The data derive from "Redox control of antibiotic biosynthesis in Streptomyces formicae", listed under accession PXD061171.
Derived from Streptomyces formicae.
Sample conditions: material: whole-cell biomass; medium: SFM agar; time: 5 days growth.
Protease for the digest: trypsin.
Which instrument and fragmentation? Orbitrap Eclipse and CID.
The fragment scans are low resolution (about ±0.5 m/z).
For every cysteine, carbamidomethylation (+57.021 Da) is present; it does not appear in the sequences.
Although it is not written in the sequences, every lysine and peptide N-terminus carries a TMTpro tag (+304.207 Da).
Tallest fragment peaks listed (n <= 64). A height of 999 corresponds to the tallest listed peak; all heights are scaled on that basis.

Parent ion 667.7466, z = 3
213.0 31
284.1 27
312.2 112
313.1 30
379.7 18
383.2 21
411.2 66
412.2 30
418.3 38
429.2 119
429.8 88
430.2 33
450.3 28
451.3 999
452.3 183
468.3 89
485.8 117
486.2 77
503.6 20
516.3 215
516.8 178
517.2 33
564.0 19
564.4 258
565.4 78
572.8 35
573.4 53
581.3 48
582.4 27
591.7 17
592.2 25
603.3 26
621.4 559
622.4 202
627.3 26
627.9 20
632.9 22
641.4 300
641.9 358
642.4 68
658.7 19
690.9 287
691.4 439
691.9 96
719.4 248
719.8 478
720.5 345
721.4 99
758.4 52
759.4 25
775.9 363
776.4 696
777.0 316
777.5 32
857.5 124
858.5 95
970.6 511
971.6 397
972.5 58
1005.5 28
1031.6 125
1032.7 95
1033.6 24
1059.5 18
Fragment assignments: y1 +K 451.3, y2 +L 564.4, y3 +G 621.4, y4 +V 720.5, y6(2+) +DV 468.3, y7 +P 1031.6, y7(2+) 516.3, y8(2+) +L 572.8, b1 +L 418.3, b5 758.4, b6 +V 857.5, b6(2+) 429.2, b7 +L 970.6, b7(2+) 485.8, b10(2+) +PDV 641.4, b11(2+) +V 690.9, b12(2+) +G 719.8, b13(2+) +L 776.4, y3-H2O 603.3, y1 iso1 452.3, y2 iso1 565.4, y4 iso1 721.4, b5 iso1 759.4, b7 iso1 971.6, y7 iso1 1032.7
Peptide: LPGDAVLPDVVGLK
How sure: secure
Alternative assignments: -
Molecular formula: C80[13C]14H159N17[15N]4O25 | Error: +0.6 ppm | Intensity explained: 65% | Bond coverage: 9 of 13 | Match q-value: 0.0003 | Source protein: Glutaryl-CoA dehydrogenase (KY5_1637c, A0A291Q586) | Position in protein: 234-247 | Organism: Streptomyces formicae | Neutral mass: 2000.218 Da | Order taken from the database: P2-A5, D9-V10